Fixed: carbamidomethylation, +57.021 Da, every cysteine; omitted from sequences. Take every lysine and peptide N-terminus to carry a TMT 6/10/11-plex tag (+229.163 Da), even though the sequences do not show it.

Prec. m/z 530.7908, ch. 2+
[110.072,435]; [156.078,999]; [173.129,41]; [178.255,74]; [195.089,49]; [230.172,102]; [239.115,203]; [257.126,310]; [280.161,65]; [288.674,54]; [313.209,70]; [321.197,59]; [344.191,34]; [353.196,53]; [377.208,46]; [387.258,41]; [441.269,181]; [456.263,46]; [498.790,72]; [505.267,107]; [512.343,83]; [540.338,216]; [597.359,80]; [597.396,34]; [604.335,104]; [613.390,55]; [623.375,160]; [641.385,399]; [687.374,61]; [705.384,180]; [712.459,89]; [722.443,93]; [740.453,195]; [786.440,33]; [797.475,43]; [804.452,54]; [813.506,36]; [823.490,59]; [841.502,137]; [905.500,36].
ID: M(+15.99)QVTVTH (confident, 99%)
Formula: C42[13C]4H78N11[15N]O14S; Matched intensity: 75%; Bond coverage: 6 of 6; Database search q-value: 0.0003; Taxon: Desulfitobacterium hafniense; Measured neutral mass: 1059.567 Da
Identified fragments: 156.078 is y1; 110.072 is imm(H); 641.385 is b4-64; 257.126 is y2; 540.338 is b3-64; 239.115 is y2-18; 740.453 is b5-64; 441.269 is b2-64; 705.384 is b4; 841.502 is b6-64; 505.267 is b2; 604.335 is b3; 230.172 is tag ion; 498.790 is prec-64(2+); 687.374 is b4-18; 804.452 is b5; 377.208 is b1; 905.500 is b6; 786.440 is b5-18

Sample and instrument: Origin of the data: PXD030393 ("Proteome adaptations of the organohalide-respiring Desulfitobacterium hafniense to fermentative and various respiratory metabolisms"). The sample under study is from Desulfitobacterium hafniense DCB-2. Conditions of this sample: strain: DCB-2; material: cells; extract: OFF-Gel peptide fraction; fraction: 10. The protease used was trypsin. The spectra come from Orbitrap Fusion Lumos, and fragmentation was by HCD.